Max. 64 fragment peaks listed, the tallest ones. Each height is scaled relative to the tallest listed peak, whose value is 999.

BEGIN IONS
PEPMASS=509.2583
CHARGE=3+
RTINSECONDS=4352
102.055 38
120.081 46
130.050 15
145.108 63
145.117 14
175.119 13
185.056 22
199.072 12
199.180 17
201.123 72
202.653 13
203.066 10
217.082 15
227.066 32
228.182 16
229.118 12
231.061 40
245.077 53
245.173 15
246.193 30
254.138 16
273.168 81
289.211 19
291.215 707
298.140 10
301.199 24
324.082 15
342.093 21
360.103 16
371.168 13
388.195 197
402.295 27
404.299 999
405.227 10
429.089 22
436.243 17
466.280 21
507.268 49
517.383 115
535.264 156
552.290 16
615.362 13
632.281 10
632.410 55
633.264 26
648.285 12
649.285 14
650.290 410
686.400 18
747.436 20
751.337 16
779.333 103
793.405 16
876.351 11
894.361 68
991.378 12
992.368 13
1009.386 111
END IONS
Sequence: (itraq4)-QDFDEDDILK(itraq4)
Certainty: very strong, 99%
Modifications: an iTRAQ 4-plex tag on the N-terminus and an iTRAQ 4-plex tag on K10
Elemental formula: C61[13C]6H104N14[15N]2O24
Theoretical neutral mass: 1524.7551 Da
Precursor mass error: -1.4 ppm
Bonds covered: 9 of 9
Protein match: Eukaryotic translation initiation factor 5B (EIF5B, O60841)
Precursor neutral mass: 1524.753 Da
Order taken from the database: none
Peak labels: 102.055 [imm(E)], 120.081 [imm(F)], 145.108 [tag ion], 201.123 [internal DI-CO], 202.653 [y2 2+], 203.066 [internal DD-CO], 217.082 [internal DE-CO], 227.066 [internal DE-H2O], 229.118 [internal DI], 231.061 [internal DD], 245.077 [internal DE], 245.173 [a1], 273.168 [b1], 291.215 [y1], 342.093 [internal DED-H2O], 360.103 [internal DED], 371.168 [b2-NH3], 388.195 [b2], 404.299 [y2], 507.268 [a3], 517.383 [y3], 535.264 [b3], 632.281 [b4-H2O], 632.410 [y4], 633.264 [b4-NH3], 650.290 [b4], 747.436 [y5], 751.337 [a5], 779.333 [b5], 876.351 [b6-H2O], 894.361 [b6], 991.378 [b7-H2O], 992.368 [b7-NH3], 1009.386 [b7]

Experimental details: Sample from Homo sapiens. Proteolysis was carried out with trypsin. Mass spectrometer: LTQ Orbitrap Velos.